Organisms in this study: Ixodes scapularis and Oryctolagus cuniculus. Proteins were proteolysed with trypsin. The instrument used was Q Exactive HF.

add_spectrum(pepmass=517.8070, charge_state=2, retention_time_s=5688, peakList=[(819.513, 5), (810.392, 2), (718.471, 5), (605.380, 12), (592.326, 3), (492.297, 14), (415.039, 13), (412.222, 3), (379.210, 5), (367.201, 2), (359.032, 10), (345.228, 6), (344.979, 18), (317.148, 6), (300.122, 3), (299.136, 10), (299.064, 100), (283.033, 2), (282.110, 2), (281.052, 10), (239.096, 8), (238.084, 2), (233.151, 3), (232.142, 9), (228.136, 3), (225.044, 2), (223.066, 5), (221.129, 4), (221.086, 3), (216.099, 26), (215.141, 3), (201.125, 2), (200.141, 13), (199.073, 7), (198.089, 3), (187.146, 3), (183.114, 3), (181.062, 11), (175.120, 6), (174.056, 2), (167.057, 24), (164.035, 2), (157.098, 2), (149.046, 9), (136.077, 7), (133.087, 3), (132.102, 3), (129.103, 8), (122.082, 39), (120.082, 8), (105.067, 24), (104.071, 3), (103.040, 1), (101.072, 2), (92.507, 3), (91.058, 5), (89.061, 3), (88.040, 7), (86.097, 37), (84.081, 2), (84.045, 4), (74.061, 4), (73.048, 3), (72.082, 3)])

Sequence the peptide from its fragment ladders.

The precursor ion at m/z 517.8070 carries charge 2+, so its neutral mass is 1033.599 Da.

Starting from water plus a proton (19.018), the y series reads from the C-terminus:
y1 175.120: +156.102 = R
y2 232.142: +57.022 = G
y3 345.228: +113.086 = L/I
y4 492.297: +147.069 = F
y5 605.380: +113.083 = L/I
y6 718.471: +113.091 = L/I
y7 819.513: +101.042 = T
Between the last y ion and the whole peptide (MH+): 215.09 = a gap that could be N + T, or Q + S

b ions in order from the N-terminus, measured from a proton (1.007):
b2 216.099: +215.092 = a gap that could be N + T, or Q + S
b3 317.148: +101.049 = T

Result: <gap 215.092>TLLFLGR, incomplete where a mass is shown. Leu and Ile weigh the same, so both are written L.

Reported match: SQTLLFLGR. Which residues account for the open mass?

Gap 215.092 -> SQ (215.091)
Whole peptide: calculated 1033.592 Da, measured 1033.599.

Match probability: 0.99
Annotation: {"74.061": "imm T", "84.045": "imm Q-NH3", "86.097": "imm L/I", "101.072": "imm Q", "120.082": "imm F", "175.120": "y1+", "198.089": "b2-H2O+", "199.073": "b2-NH3+", "216.099": "b2+", "232.142": "y2+", "299.136": "b3-H2O+", "300.122": "b3-NH3+", "317.148": "b3+", "345.228": "y3+", "412.222": "b4-H2O+", "492.297": "y4+", "605.380": "y5+", "718.471": "y6+", "819.513": "y7+"}